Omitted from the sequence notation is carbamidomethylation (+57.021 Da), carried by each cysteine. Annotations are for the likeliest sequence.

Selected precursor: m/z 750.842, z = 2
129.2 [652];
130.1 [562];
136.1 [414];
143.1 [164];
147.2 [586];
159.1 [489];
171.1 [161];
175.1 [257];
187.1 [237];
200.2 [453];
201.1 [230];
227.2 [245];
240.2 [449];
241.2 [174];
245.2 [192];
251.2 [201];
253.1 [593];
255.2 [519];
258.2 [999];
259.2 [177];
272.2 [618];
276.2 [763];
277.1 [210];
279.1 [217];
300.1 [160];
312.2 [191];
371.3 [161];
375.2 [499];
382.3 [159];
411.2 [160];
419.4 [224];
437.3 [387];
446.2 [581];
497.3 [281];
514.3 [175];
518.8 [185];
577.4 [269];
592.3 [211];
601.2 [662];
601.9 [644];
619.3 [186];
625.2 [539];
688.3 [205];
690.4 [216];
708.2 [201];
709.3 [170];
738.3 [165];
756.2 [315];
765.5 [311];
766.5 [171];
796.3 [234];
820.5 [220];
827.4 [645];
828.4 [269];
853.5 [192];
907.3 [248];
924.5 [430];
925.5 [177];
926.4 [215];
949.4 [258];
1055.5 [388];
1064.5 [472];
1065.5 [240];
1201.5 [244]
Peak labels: 129.2 [y_1-H2O] | 147.2 [y_1] | 272.2 [a_2] | 276.2 [y_2] | 300.1 [b_2] | 375.2 [y_3] | 419.4 [b_3-H2O] | 437.3 [b_3] | 446.2 [y_4] | 577.4 [y_5] | 601.2 [y_10 2+] | 796.3 [b_6] | 820.5 [y_7] | 907.3 [b_7-NH3] | 924.5 [b_7] | 925.5 [b_7 isotope] | 949.4 [y_8] | 1055.5 [b_8] | 1064.5 [y_9] | 1065.5 [y_9 isotope] | 1201.5 [y_10]
Proposed sequence: WLHN(deam)EDQMAVEK
Match confidence: 98%
Calculated mass: 1499.6715 Da
Intensity explained: 39%
Backbone bonds with an ion: 10 of 11
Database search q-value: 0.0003
Protein: Transaldolase (TALDO1, P37837)
Protein positions: 296-307
Protein's organism: Homo sapiens
Neutral mass: 1499.669 Da

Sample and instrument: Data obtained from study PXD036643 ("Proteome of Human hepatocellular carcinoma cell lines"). Taxonomy: Homo sapiens. Sample details: run type: fraction series; strain: HCCLM3; material: cultured cells; health: hepatocellular carcinoma; medium: DMEM with 10% fetal bovine serum; extract: whole-cell lysate tryptic peptides, high-pH reversed-phase fractionated; fraction: 1. The proteins underwent trypsin digestion. Spectra were acquired by HCD fragmentation; the instrument was Q Exactive HF. The fragment scans are low resolution (about ±0.5 m/z).